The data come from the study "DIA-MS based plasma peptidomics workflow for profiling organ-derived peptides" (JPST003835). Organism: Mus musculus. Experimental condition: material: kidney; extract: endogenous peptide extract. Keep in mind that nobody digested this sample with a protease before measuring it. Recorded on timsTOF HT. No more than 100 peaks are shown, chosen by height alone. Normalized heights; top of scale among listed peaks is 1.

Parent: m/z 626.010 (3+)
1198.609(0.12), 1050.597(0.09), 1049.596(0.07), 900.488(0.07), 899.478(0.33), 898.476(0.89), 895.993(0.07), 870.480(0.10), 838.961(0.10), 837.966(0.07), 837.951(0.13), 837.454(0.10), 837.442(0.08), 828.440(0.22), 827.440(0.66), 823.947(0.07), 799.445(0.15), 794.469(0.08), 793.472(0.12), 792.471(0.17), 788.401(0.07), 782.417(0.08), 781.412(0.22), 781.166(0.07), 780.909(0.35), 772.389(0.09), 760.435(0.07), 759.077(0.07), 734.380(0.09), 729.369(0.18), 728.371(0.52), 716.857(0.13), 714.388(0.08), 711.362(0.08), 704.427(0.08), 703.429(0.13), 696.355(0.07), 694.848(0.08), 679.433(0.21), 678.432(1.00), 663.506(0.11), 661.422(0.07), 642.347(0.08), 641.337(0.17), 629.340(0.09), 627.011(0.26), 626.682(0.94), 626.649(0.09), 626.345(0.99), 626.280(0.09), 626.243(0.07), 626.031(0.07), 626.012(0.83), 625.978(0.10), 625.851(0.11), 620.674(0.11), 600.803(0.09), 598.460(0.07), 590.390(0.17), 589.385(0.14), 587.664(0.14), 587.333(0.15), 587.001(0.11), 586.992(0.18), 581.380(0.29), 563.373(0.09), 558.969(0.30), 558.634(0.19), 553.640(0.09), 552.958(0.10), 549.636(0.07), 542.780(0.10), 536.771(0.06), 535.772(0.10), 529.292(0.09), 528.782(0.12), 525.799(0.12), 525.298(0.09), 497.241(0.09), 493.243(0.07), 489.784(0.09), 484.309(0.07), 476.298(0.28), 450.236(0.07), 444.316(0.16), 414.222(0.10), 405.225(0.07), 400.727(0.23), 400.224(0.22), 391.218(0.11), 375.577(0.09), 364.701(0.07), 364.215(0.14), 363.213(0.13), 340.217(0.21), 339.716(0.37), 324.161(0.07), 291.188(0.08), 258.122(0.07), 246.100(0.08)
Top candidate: GIQRADSVAWNPHKLLA, 0.99
PTMs: none
Molecular formula: C84H134N26O23
Calculated monoisotopic mass: 1875.0115 Da
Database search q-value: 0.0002
From protein: Cysteine sulfinic acid decarboxylase (Csad, Q9DBE0)
Position in protein: 292-308
Precursor neutral mass: 1875.008 Da
Order taken from the database: G1-D6, L16-A17
Explained peaks:
444.316 → y4
581.380 → y5
291.188 → y5(2+)
678.432 → y6
339.716 → y6(2+)
792.471 → y7
489.784 → y8(2+)
1049.596 → y9
525.298 → y9(2+)
641.337 → b6
728.371 → b7
827.440 → b8
414.222 → b8(2+)
898.476 → b9
542.780 → b10(2+)
1198.609 → b11
716.857 → b13(2+)
780.909 → b14(2+)
837.442 → b15(2+)
405.225 → b8-H2O(2+)
772.389 → b14-NH3(2+)
799.445 → a8
870.480 → a9
626.012 → precursor(3+)
363.213 → internal-PHK
476.298 → internal-PHKL
589.385 → internal-PHKLL
340.217 → y6(2+) isotope
679.433 → y6 isotope
729.369 → b7 isotope
781.412 → b14(2+) isotope
793.472 → y7 isotope
794.469 → y7 2nd isotope
828.440 → b8 isotope
899.478 → b9 isotope
900.488 → b9 2nd isotope
1050.597 → y9 isotope